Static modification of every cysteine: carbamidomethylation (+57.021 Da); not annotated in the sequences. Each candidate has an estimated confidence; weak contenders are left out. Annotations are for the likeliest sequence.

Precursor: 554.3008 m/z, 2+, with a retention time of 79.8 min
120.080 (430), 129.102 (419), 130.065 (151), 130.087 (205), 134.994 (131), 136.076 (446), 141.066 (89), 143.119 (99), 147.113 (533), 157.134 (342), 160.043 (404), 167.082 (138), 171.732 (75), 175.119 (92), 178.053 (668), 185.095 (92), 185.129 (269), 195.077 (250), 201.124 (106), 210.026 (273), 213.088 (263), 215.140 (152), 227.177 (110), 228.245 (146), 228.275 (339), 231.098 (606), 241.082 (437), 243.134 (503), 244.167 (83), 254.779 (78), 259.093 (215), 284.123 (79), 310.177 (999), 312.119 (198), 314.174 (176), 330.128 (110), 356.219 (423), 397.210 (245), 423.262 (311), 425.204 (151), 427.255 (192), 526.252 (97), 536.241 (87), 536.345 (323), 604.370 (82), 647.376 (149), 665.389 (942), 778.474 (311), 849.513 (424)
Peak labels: y(1)+ = 147.113; y(2)+ = 310.177; y(3)+ = 423.262; y(4)+ = 536.345; y(5)+ = 665.389; y(6)+ = 778.474; y(7)+ = 849.513; b(2)+ = 259.093; b(3)+ = 330.128; y(1)-H2O+ = 129.102; y(1)-NH3+ = 130.087; y(5)-H2O+ = 647.376; b(2)-H2O+ = 241.082; b(3)-H2O+ = 312.119; b(4)-H2O+ = 425.204; a(2)+ = 231.098; int AI-CO = 157.134; int AI = 185.129; int IE-CO = 215.140; int LL = 227.177; int IE = 243.134; int EAI = 314.174; int IEL = 356.219; int AIEL = 427.255; immonium Y = 136.076
Putative peptide: EEAIELLYK (confidence 99%)
Modified residues: none
Formula: C51H82N10O17
Error: +1.0 ppm
Bond coverage: 7 of 8
Measured neutral mass: 1106.587 Da

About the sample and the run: Material from Temnothorax nylanderi was analysed. Enzymatic digestion was performed using trypsin. Acquisition: HCD on Q Exactive HF.